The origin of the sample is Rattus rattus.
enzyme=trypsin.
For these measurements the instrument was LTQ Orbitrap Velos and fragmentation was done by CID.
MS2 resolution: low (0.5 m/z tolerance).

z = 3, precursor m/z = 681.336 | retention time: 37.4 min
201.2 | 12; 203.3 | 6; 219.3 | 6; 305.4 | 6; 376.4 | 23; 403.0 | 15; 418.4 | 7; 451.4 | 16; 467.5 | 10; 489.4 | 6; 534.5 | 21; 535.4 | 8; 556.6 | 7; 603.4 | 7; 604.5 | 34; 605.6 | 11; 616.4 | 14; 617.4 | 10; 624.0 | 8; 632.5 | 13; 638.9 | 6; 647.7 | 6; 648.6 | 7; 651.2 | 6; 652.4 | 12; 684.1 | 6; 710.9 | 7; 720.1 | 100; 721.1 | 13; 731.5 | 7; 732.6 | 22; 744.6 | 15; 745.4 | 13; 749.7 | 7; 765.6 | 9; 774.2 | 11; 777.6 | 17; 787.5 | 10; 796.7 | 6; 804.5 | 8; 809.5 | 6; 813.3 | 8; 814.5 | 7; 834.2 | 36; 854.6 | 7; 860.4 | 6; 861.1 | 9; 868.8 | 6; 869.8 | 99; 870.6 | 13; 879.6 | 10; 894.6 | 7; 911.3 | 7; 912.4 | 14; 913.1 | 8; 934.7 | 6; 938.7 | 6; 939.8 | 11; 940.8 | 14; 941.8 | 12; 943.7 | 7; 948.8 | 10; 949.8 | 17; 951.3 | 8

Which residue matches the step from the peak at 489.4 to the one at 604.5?
The step is 115.1; aspartate (D) has residue mass 115.0 and matches it.

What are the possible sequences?
#1 [+304.2054]-ALDGAFTEENRAQC[+57.0215]R: almost certain

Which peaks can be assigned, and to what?
| m/z | ion |
|---|---|
| 720.1 | y12^2 |
| 834.2 | y14^2 |
| 604.5 | b3 |
| 376.4 | b1 |
| 732.6 | b5 |
| 534.5 | y4 |
| 777.6 | y13^2 |
| 403.0 | y6^2 |
| 605.6 | b3 isotope |
| 787.5 | y6-NH3 |
| 879.6 | b6 |
| 467.5 | y7^2 |
| 535.4 | y4 isotope |
| 804.5 | y6 |
| 854.6 | b13^2 |
| 934.7 | b14^2 |
| 489.4 | b2 |